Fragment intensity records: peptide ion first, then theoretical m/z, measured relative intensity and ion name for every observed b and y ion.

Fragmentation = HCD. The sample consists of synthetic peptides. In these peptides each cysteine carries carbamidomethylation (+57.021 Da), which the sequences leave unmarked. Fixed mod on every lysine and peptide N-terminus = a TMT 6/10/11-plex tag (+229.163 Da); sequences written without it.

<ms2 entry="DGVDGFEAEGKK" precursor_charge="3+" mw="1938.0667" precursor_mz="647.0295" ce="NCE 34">
<mzs>345.197 367.270 376.276 395.781 402.219 460.302 495.821 501.287 560.342 616.314 633.877 662.387 673.335 719.901 769.435 782.406 790.555 797.946 820.404 919.598 949.446 990.635 1020.484 1149.526</mzs>
<intensities>589 40 549 490 90 100 360 180 80 729 30 999 160 180 50 120 120 290 100 40 130 70 60 90</intensities>
<ion>"b1" "y2++" "y1" "y3++" "b2" "y4++" "y5++" "b3" "y6++" "b4" "y7++" "y8++" "b5" "y9++" "y10++" "b11++" "y3" "y11++" "b6" "y4" "b7" "y5" "b8" "b9"</ion>
</ms2>

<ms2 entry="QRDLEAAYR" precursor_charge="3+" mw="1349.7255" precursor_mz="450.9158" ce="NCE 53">
<mzs>175.119 257.669 315.182 338.182 358.229 371.724 409.219 436.245 471.764 480.257 514.330 609.299 629.357 722.383 837.410 871.484</mzs>
<intensities>999 130 589 180 480 90 160 300 20 300 20 100 40 60 30 50</intensities>
<ion>"y1" "b2++" "b3++" "y2" "b1" "b4++" "y3" "b5++" "b6++" "y4" "b2" "y5" "b3" "y6" "y7" "b5"</ion>
</ms2>

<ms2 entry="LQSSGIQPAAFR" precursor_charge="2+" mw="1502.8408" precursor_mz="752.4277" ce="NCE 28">
<mzs>175.119 322.187 343.254 393.224 464.262 471.313 558.345 561.314 645.377 689.373 702.398 802.457 815.482 859.478 943.541 946.510 1033.542 1111.631 1161.601 1182.668 1329.736</mzs>
<intensities>569 120 999 80 30 509 200 380 170 150 200 40 270 100 509 120 230 60 320 80 80</intensities>
<ion>"y1" "y2" "b1" "y3" "y4" "b2" "b3" "y5" "b4" "y6" "b5" "y7" "b6" "y8" "b7" "y9" "y10" "b9" "y11" "b10" "b11"</ion>
</ms2>

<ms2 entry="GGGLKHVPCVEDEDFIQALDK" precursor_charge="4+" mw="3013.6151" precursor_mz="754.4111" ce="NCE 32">
<mzs>302.697 336.883 369.906 376.276 402.245 436.292 455.601 488.623 491.303 504.821 514.319 531.638 554.356 569.980 602.882 604.387 612.994 651.336 675.424 682.897 700.359 732.432 738.054 780.740 796.953 803.482 854.466 871.577 916.567 918.988 976.501 1008.635 1050.035 1106.577 1107.704</mzs>
<intensities>10 30 30 490 10 80 60 40 539 549 20 60 999 120 20 470 80 639 470 80 120 80 10 20 80 280 180 40 50 50 709 100 240 50 160</intensities>
<ion>"y3++" "b6+++" "b7+++" "y1" "y5++" "b5++" "b9+++" "b10+++" "y2" "b6++" "b4" "b11+++" "b7++" "b12+++" "b8++" "y3" "b13+++" "b14+++" "y4" "b9++" "b15+++" "b10++" "b16+++" "b17+++" "b11++" "y5" "b12++" "b5" "y6" "b13++" "b14++" "b6" "b15++" "b16++" "b7"</ion>
</ms2>

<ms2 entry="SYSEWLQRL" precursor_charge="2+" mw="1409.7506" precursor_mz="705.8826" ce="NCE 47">
<mzs>132.102 288.203 317.202 416.262 480.266 529.346 567.298 696.340 715.425 844.468 882.419 931.500 995.504 1094.563</mzs>
<intensities>50 160 589 160 290 50 410 999 100 10 160 20 30 20</intensities>
<ion>"y1" "y2" "b1" "y3" "b2" "y4" "b3" "b4" "y5" "y6" "b5" "y7" "b6" "y8"</ion>
</ms2>

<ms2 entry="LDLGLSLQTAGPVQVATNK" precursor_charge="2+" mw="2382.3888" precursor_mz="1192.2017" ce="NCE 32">
<mzs>343.254 376.276 458.281 490.319 571.365 591.366 628.387 662.403 741.471 761.472 828.503 889.530 941.587 988.599 1069.646 1085.652 1142.673 1170.693 1213.710 1241.730 1298.752 1314.758 1442.816 1494.873 1555.901 1622.932 1642.932 1722.000 1793.037 1813.038</mzs>
<intensities>270 390 999 330 340 480 390 659 579 300 450 280 320 30 440 290 679 330 330 300 230 280 140 50 60 20 80 40 20 30</intensities>
<ion>"b1" "y1" "b2" "y2" "b3" "y3" "b4" "y4" "b5" "y5" "b6" "y6" "b7" "y7" "b8" "y8" "y9" "b9" "y10" "b10" "b11" "y11" "y12" "b13" "y13" "b14" "y14" "b15" "b16" "y16"</ion>
</ms2>

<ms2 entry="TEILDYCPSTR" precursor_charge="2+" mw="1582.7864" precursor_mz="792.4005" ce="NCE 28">
<mzs>175.119 276.167 331.218 460.251 573.345 620.282 686.429 783.345 801.456 898.372 964.519 1011.456 1124.550 1253.583 1409.682</mzs>
<intensities>90 20 100 260 150 40 100 999 909 90 90 120 240 60 20</intensities>
<ion>"y1" "y2" "b1" "y4" "b3" "y5" "b4" "y6" "b5" "y7" "b6" "y8" "b7" "y10" "b10"</ion>
</ms2>

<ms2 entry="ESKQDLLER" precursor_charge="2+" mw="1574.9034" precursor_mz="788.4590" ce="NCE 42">
<mzs>175.119 304.162 359.213 417.246 446.245 466.284 523.798 530.330 580.340 636.882 645.357 701.403 773.415 803.503 931.561 1046.588 1159.672 1217.705</mzs>
<intensities>999 100 290 100 150 20 450 689 30 20 80 10 50 30 30 180 10 30</intensities>
<ion>"y1" "y2" "b1" "y3" "b2" "b4++" "b5++" "y4" "b6++" "b7++" "y5" "b8++" "y6" "b3" "b4" "b5" "b6" "y8"</ion>
</ms2>